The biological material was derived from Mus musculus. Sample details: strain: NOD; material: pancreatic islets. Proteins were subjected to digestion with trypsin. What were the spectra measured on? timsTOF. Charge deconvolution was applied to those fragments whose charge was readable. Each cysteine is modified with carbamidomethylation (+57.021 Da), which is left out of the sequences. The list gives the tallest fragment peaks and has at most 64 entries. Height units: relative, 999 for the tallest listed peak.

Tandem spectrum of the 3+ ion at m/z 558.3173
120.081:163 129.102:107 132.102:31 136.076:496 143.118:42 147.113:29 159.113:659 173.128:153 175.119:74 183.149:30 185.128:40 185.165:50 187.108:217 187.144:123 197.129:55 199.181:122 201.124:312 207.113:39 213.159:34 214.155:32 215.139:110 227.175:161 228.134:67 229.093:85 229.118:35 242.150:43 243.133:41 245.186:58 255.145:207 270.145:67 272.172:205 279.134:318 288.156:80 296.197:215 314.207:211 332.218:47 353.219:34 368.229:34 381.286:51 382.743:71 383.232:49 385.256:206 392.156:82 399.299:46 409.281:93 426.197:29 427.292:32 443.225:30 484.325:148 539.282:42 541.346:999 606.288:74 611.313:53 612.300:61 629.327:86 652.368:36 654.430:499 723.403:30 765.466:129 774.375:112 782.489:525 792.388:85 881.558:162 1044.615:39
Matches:
- SVTLNNYVQLGVLPR	99%
Modified residues: none | Theoretical neutral mass: 1671.9308 Da | Explained intensity: 79% | Backbone bonds with an ion: 11 of 14 | Species: Mus musculus | Stretches of unproven order: S1-V2, L4-N6
Fragment ions: 136.08 = Imm-Y, 159.11 = a2, 173.13 = internal VT-CO, 175.12 = y1, 185.17 = internal VL-CO, 187.11 = b2, 187.14 = internal TL-CO, 197.13 = internal TL-H2O, 201.12 = internal VT, 213.16 = internal VL, 214.16 = internal QL-CO, 215.14 = internal TL, 228.13 = internal LN, 229.09 = internal NN, 242.15 = internal QL, 255.15 = y2-NH3, 270.15 = b3-H2O, 272.17 = y2, 288.16 = b3, 296.20 = internal VTL-H2O, 314.21 = internal VTL, 368.23 = y3-NH3, 383.23 = b4-H2O, 385.26 = y3, 392.16 = internal NNY, 443.23 = internal TLNN, 484.33 = y4, 541.35 = y5, 611.31 = b6-H2O, 612.30 = b6-NH3, 629.33 = b6, 654.43 = y6, 765.47 = y7-NH3, 774.38 = b7-H2O, 782.49 = y7, 792.39 = b7, 881.56 = y8, 1044.62 = y9